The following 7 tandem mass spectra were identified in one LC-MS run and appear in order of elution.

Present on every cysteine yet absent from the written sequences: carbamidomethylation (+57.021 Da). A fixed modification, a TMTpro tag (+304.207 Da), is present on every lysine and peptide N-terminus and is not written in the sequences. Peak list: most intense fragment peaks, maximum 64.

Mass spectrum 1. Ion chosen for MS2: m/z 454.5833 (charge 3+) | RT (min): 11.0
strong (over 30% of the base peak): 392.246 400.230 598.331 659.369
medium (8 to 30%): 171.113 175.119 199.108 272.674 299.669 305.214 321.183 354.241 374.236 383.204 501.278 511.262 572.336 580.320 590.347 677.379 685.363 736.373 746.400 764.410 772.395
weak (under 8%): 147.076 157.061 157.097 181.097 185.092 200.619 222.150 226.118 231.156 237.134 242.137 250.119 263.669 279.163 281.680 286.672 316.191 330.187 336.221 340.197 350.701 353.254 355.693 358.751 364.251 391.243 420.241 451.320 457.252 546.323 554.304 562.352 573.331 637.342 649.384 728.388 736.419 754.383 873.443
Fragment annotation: 175.119 y1 +R; 400.230 y3 +PQ; 200.619 y3²⁺; 501.278 y4 +T; 598.331 y5 +P; 299.669 y5²⁺; 685.363 y6 +S; 772.395 y7 +S; 873.443 y8 +T; 392.246 b1 +S; 590.347 b3 +PT; 677.379 b4 +S; 764.410 b5 +S; 383.204 y3-NH3; 242.137 y4-H2O²⁺; 580.320 y5-H2O; 754.383 y7-H2O; 572.336 b3-H2O; 659.369 b4-H2O; 746.400 b5-H2O; 364.251 a1; 562.352 a3; 649.384 a4; 736.419 a5; 157.097 internal SP-CO; 171.113 internal PT-CO; 181.097 internal PT-H2O; 185.092 internal SP; 199.108 internal PT; 226.118 internal PQ; 305.214 whole tag
Candidates, best first:
1. SPTSSPTPQR | 99%
Species: Mus musculus

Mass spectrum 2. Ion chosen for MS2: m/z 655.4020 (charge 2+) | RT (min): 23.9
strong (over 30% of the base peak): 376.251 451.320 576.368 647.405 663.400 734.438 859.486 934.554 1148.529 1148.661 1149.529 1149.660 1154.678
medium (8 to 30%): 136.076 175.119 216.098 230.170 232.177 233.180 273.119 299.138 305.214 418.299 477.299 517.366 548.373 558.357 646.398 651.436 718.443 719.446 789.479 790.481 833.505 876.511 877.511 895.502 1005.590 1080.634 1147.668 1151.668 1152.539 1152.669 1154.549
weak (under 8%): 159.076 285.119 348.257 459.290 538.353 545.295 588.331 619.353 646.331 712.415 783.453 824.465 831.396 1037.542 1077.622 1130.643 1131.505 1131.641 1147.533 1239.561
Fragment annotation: 451.320 y1 +K; 663.400 y3 +PD; 734.438 y4 +A; 833.505 y5 +V; 934.554 y6 +T; 376.251 b1 +A; 477.299 b2 +T; 576.368 b3 +V; 647.405 b4 +A; 859.486 b6 +PD; 459.290 b2-H2O; 558.357 b3-H2O; 348.257 a1; 548.373 a3; 646.398 precursor-H2O²⁺; 305.214 whole tag
Candidates, best first:
1. ATVAPDK | 95%
Species: Mus musculus

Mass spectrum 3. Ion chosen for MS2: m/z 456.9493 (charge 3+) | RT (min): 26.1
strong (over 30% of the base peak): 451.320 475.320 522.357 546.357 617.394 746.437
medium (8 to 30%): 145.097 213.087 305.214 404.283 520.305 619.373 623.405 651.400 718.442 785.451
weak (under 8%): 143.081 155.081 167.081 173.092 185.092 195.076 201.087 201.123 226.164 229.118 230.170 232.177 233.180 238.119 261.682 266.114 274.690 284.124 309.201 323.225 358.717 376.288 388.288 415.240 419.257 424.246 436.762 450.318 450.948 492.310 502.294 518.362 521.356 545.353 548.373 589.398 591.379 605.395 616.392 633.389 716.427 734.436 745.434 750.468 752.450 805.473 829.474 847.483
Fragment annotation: 451.320 y1 +K; 226.164 y1²⁺; 522.357 y2 +A; 261.682 y2²⁺; 623.405 y3 +T; 752.450 y4 +E; 404.283 b1 +V; 475.320 b2 +A; 546.357 b3 +A; 617.394 b4 +A; 746.437 b5 +E; 847.483 b6 +T; 605.395 y3-H2O; 734.436 y4-H2O; 805.473 y5-H2O; 829.474 b6-H2O; 376.288 a1; 518.362 a3; 589.398 a4; 718.442 a5; 450.948 precursor-H2O³⁺; 143.081 internal AA; 145.097 internal TA-CO; 155.081 internal TA-H2O; 173.092 internal TA; 201.087 internal AE; 305.214 whole tag
Candidates, best first:
1. VAAAETAK | 99%

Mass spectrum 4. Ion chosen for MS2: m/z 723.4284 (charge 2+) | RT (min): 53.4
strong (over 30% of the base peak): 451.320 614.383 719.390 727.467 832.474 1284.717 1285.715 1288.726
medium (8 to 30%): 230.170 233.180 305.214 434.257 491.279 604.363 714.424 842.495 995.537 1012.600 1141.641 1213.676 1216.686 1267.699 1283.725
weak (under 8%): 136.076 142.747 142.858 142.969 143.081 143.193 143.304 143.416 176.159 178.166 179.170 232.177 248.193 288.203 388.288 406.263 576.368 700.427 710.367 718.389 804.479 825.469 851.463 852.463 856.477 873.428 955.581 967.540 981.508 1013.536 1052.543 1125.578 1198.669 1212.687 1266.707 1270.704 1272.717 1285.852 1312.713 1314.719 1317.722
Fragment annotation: 451.320 y1 +K; 614.383 y2 +Y; 727.467 y3 +I; 842.495 y4 +D; 955.581 y5 +L; 1012.600 y6 +G; 434.257 b1 +E; 491.279 b2 +G; 604.363 b3 +L; 719.390 b4 +D; 832.474 b5 +I; 995.537 b6 +Y; 825.469 y4-NH3; 406.263 a1; 576.368 a3; 804.479 a5; 967.540 a6; 714.424 precursor-H2O²⁺; 136.076 imm(Y); 305.214 whole tag
Candidates, best first:
1. EGLDIYK | 99%
Species: Mus musculus

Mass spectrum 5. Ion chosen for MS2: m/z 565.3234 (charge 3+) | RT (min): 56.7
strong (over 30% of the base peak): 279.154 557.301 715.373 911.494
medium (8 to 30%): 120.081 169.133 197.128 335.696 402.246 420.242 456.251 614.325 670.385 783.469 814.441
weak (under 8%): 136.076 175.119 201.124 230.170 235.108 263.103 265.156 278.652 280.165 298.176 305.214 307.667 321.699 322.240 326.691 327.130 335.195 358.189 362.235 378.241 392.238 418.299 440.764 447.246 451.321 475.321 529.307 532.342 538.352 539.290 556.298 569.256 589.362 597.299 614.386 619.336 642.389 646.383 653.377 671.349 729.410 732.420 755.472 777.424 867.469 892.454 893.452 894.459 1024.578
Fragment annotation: 175.119 y1 +R; 402.246 y3 +NI; 614.325 y5 +PD; 307.667 y5²⁺; 715.373 y6 +T; 358.189 y6²⁺; 814.441 y7 +V; 911.494 y8 +P; 456.251 y8²⁺; 1024.578 y9 +L; 420.242 b1 +D; 557.301 b2 +H; 279.154 b2²⁺; 670.385 b3 +L; 335.696 b3²⁺; 783.469 b4 +L; 392.238 b4²⁺; 440.764 b5²⁺ +P; 597.299 y5-NH3; 447.246 y8-H2O²⁺; 539.290 b2-H2O; 326.691 b3-H2O²⁺; 529.307 a2; 642.389 a3; 755.472 a4; 169.133 internal PV-CO; 197.128 internal PV; 201.124 internal VT; 280.165 internal PVT-H2O; 298.176 internal PVT; 327.130 internal PDN; 305.214 whole tag
Candidates, best first:
1. DHLLPVTPDNIR | 99%
Species: Mus musculus

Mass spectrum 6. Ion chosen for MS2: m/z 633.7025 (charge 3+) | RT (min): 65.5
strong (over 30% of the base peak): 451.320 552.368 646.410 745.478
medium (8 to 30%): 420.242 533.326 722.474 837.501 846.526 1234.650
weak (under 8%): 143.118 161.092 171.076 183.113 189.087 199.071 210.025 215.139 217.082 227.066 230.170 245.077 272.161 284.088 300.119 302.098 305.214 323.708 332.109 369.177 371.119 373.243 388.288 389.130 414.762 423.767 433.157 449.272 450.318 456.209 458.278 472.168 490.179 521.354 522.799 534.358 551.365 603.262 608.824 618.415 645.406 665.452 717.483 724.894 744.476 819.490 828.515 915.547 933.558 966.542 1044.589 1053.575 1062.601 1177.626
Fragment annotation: 451.320 y1 +K; 552.368 y2 +T; 665.452 y3 +I; 722.474 y4 +G; 837.501 y5 +D; 966.542 y6 +E; 1053.575 y7 +S; 420.242 b1 +D; 533.326 b2 +I; 646.410 b3 +L; 745.478 b4 +V; 846.526 b5 +T; 933.558 b6 +S; 1062.601 b7 +E; 1177.626 b8 +D; 1234.650 b9 +G; 534.358 y2-H2O; 819.490 y5-H2O; 828.515 b5-H2O; 915.547 b6-H2O; 1044.589 b7-H2O; 618.415 a3; 717.483 a4; 161.092 internal TS-CO; 171.076 internal TS-H2O; 189.087 internal TS; 199.071 internal SE-H2O; 215.139 internal IT; 217.082 internal SE; 227.066 internal ED-H2O; 245.077 internal ED; 272.161 internal GIT; 284.088 internal EDG-H2O; 302.098 internal EDG; 332.109 internal SED; 389.130 internal SEDG; 433.157 internal TSED; 305.214 whole tag
Candidates, best first:
1. DILVTSEDGITK | 99%

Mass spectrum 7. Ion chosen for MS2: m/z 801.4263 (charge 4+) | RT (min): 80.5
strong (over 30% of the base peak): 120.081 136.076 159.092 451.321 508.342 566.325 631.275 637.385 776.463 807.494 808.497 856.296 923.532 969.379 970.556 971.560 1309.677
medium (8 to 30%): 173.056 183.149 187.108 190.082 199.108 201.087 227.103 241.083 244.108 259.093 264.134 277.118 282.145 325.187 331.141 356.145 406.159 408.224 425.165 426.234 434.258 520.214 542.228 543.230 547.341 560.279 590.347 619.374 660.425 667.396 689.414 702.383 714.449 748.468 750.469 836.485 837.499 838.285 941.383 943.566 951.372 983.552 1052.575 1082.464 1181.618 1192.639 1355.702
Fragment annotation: 451.321 y1 +K; 508.342 y2 +G; 637.385 y3 +E; 750.469 y4 +L; 837.499 y5 +S; 1192.639 y8 +PEE; 1355.702 y9 +Y; 566.325 b3 +GFG; 776.463 b5 +PI; 923.532 b6 +F; 1052.575 b7 +E; 1181.618 b8 +E; 1309.677 b9 +Q; 619.374 y3-H2O; 748.468 a5; 325.187 internal PIN; 356.145 internal PEE; 406.159 internal FEE; 426.234 internal PINT; 702.383 internal PINTIY; 120.081 imm(F); 136.076 imm(Y)
Candidates, best first:
1. GFGPIFEEQPINTIYPEESLEGK | 99%
Species: Mus musculus

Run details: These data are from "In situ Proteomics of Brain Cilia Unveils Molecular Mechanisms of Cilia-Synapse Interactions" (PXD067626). The biological source of the sample is Mus musculus. The sample: extract: streptavidin-enriched biotinylated proteins; fraction: fraction 5. The protease here was trypsin. Fragmentation method: HCD.